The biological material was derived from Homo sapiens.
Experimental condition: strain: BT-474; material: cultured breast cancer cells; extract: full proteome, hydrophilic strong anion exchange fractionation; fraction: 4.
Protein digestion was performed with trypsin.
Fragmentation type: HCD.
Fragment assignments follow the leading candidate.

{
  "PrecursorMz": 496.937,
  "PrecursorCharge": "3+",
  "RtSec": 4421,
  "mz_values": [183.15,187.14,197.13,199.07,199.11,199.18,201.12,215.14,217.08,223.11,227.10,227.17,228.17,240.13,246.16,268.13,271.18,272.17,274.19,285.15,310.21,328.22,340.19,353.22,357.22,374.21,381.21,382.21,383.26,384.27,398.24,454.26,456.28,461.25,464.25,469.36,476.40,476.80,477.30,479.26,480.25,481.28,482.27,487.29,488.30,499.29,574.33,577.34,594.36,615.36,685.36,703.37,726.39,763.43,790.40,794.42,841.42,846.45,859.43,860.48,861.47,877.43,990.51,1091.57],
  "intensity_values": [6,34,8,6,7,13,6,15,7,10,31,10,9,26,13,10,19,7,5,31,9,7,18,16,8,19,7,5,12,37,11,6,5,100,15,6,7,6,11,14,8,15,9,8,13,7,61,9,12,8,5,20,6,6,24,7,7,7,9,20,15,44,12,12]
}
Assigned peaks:
mz,ion
187.14,internal LT-CO
197.13,internal LT-H2O
199.07,internal SE-H2O
199.18,internal LL-CO
201.12,internal LS
215.14,internal LT
217.08,internal SE
227.17,internal LL
246.16,y2
268.13,b2-NH3
285.15,b2
310.21,internal LLT-H2O
328.22,internal LLT
374.21,y3
381.21,b3-NH3
398.24,b3
461.25,y4
481.28,b4-H2O
499.29,b4
574.33,y5
594.36,b5-H2O
685.36,y6-H2O
703.37,y6
790.40,y7
859.43,y8-H2O
877.43,y8
990.51,y9
1091.57,y10
Top candidate: (carb)-QLLTLSSELSQAR (99%)
Chemical formula: C62H109N19O23; Calculated monoisotopic mass: 1487.7944 Da; Bonds covered: 10 of 12; Protein's organism: Homo sapiens